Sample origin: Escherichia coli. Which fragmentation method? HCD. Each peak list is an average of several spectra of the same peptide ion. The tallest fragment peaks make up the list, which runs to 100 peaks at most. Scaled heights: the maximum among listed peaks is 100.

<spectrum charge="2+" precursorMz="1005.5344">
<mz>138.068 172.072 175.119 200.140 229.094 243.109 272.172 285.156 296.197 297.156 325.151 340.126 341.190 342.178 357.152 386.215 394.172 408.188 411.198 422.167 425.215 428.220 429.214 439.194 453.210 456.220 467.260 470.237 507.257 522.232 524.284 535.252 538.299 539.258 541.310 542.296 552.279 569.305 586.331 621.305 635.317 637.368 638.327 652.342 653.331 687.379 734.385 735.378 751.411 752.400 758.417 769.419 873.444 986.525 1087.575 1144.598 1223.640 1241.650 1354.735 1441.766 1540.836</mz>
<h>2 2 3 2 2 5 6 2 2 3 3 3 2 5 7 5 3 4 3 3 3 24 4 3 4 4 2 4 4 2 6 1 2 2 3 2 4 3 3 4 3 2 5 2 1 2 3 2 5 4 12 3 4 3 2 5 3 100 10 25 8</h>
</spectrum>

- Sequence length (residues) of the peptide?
  Residue count: 20.

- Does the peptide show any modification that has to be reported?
  None to report.

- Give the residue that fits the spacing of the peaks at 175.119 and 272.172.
  Subtraction gives 97.053, which matches the residue mass of proline (P) (97.053).

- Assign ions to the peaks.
  * 172.07 = int(NG)
* 175.12 = y1
* 200.14 = a2
* 229.09 = int(NGG)
* 243.11 = int(GGQ)
* 272.17 = y2
* 285.16 = b3
* 325.15 = b4-NH3
* 342.18 = b4
* 357.15 = int(NGGQ)
* 386.22 = y3
* 453.21 = b5-NH3
* 470.24 = b5
* 541.31 = a6
* 552.28 = b6-NH3
* 569.31 = b6
* 586.33 = y5
* 638.33 = b7-H2O
* 687.38 = y6
* 751.41 = b8-H2O
* 752.40 = b8-NH3
* 758.42 = y7
* 769.42 = b8
* 873.44 = y8
* 986.53 = y9
* 1087.58 = y10
* 1144.60 = y11
* 1223.64 = y12-H2O
* 1241.65 = y12
* 1354.74 = y13
* 1441.77 = y14
* 1540.84 = y15

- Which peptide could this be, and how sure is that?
  LNGGQVSLPGTLDATSINPR (confidence 0.99)

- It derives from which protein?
  Protein AsmA (asmA, P28249), residues 380 to 399.

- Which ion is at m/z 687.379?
  m/z 687.379: y6, the last 6 residues (TSINPR), charge 1+.

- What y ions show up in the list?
  y1, y2, y3, y5, y6, y7, y8, y9, y10, y11, y12, y13, y14 and y15.

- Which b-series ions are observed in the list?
  b3, b4, b5, b6 and b8.